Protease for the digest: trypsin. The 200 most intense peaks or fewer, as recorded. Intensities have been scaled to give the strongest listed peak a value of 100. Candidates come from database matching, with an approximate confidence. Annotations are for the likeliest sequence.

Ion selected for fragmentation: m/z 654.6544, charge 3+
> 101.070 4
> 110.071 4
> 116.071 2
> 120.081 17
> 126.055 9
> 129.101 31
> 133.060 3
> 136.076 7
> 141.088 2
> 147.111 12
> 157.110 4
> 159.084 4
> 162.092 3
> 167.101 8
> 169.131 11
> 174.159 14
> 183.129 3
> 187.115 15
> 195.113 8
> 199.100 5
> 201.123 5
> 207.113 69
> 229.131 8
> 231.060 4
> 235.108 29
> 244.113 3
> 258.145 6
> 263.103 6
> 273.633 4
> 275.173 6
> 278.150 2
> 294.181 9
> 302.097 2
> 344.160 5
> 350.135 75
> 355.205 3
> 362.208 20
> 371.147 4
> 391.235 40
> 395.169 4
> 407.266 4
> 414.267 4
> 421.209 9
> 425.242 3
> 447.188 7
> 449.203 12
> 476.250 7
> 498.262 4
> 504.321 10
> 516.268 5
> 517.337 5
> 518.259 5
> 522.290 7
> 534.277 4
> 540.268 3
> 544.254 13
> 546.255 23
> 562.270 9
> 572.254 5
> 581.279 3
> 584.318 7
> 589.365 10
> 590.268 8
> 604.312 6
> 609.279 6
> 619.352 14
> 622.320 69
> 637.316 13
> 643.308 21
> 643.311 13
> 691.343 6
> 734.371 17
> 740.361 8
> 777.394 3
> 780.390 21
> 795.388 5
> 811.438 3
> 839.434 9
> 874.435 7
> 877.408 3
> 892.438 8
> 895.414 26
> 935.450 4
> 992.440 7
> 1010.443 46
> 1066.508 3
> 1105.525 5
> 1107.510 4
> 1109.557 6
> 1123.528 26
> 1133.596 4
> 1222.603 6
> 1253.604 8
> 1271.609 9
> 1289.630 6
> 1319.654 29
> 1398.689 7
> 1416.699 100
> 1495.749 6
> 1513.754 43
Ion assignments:
- 147.111: y1 +K
- 275.173: y2 +Q
- 362.208: y3 +S
- 622.320: y5 +PY
- 780.390: y7 +AS
- 895.414: y8 +D
- 1010.443: y9 +D
- 1123.528: y10 +I
- 562.270: y10(2+)
- 1222.603: y11 +V
- 1319.654: y12 +P
- 1416.699: y13 +P
- 1513.754: y14 +P
- 235.108: b2 +SF
- 350.135: b3 +D
- 449.203: b4 +V
- 546.255: b5 +P
- 643.308: b6 +P
- 740.361: b7 +P
- 839.434: b8 +V
- 1253.604: b12
- 129.101: y1-H2O
- 258.145: y2-NH3
- 604.312: y5-H2O
- 691.343: y6-H2O
- 877.408: y8-H2O
- 992.440: y9-H2O
- 1105.525: y10-H2O
- 1398.689: y13-H2O
- 1495.749: y14-H2O
- 207.113: a2
- 421.209: a4
- 518.259: a5
- 811.438: a8
- 195.113: int(PP)
- 231.060: int(DD)
- 263.103: int(FD)
- 294.181: int(VPP)
- 302.097: int(DDA)
- 391.235: int(VPPP)
- 407.266: int(PPVI)
- 425.242: int(PVID)
- 504.321: int(PPPVI)
- 522.290: int(PPVID)
- 540.268: int(PVIDD)
- 637.316: int(PPVIDD)
- 101.070: imm. Q
- 120.081: imm. F
- 136.076: imm. Y
Shortlist:
  SFDVPPPVIDDASPYSQK - confident
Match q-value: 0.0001; Measured neutral mass: 1960.941 Da; Residues whose order the peaks leave open: S1-F2, P14-Y15